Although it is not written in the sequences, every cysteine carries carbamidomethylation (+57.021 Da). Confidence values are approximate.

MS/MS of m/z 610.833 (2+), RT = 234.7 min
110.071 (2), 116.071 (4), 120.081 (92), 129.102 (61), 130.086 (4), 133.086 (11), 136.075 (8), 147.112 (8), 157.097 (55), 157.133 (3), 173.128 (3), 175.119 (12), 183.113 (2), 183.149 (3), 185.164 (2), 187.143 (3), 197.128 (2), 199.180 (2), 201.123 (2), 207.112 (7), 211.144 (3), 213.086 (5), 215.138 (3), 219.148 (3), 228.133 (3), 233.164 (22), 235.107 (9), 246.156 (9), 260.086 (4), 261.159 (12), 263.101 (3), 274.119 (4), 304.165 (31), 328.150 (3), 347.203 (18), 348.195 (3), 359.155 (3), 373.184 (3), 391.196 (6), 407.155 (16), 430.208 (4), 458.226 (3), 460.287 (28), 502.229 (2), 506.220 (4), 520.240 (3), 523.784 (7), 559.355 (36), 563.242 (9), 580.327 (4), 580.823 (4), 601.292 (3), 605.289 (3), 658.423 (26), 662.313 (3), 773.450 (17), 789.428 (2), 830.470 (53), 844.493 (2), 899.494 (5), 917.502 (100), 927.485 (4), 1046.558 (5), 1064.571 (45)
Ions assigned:
120.081 → imm F
129.102 → a1
157.097 → b1
175.119 → y1
187.143 → int(LT-CO)
197.128 → int(LT-H2O)
207.112 → int(FS-CO)
215.138 → int(LT)
235.107 → int(FS)
246.156 → y2
260.086 → int(SGD)
304.165 → b2
347.203 → y3
359.155 → int(SGDV)
373.184 → b3-H2O
391.196 → b3
407.155 → int(FSGD)
430.208 → b4-H2O
460.287 → y4
523.784 → y10-H2O++
559.355 → y5
563.242 → b5
658.423 → y6
662.313 → b6
773.450 → y7
830.470 → y8
899.494 → y9-H2O
917.502 → y9
1046.558 → b10
1064.571 → y10
Best candidate: (carb)-LFSGDVVLTAR [high]
Modifications: carbamylation on the N-terminus
Formula: C54H89N15O17
Calculated monoisotopic mass: 1219.6561 Da
Explained intensity: 82%
Organism: Homo sapiens

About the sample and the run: Organism: Homo sapiens. Experimental condition: material: cell line; strain: 59M. Protein digestion was performed with trypsin. Precursors were fragmented using HCD.